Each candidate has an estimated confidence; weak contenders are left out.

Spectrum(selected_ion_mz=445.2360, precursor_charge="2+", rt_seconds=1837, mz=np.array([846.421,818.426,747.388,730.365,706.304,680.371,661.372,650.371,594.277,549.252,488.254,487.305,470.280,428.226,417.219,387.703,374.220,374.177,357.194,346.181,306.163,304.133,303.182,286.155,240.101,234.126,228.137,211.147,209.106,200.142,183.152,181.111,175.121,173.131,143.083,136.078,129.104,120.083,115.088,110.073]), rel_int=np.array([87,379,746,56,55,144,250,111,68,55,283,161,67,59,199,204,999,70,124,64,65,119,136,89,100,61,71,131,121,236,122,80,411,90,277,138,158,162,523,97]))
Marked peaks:
m/z 175.12: y1
m/z 303.18: y2
m/z 374.22: y3
m/z 487.31: y4
m/z 650.37: y5
m/z 747.39: y6
m/z 818.43: y7
m/z 143.08: b2
m/z 240.10: b3
m/z 286.16: y2-NH3
m/z 357.19: y3-NH3
m/z 470.28: y4-NH3
m/z 730.37: y6-NH3
m/z 115.09: a2
m/z 374.18: internal N(-17.03)YL
m/z 136.08: imm(Y)
Proposed peptide: AAN(-17.03)YLAQR
How sure: fairly high, 90%
Modifications: ammonia loss on N3; Chemical formula: C39H60N12O12; Monoisotopic mass: 888.4454 Da; Matched intensity: 60%; Order not fixed by the main ion series: none

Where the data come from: Recorded for this sample: material: bacterial cells; medium: meat simulation medium; time: exponential growth phase. Digestion enzyme: trypsin. Spectra were acquired by HCD fragmentation; the instrument was Q Exactive HF-X.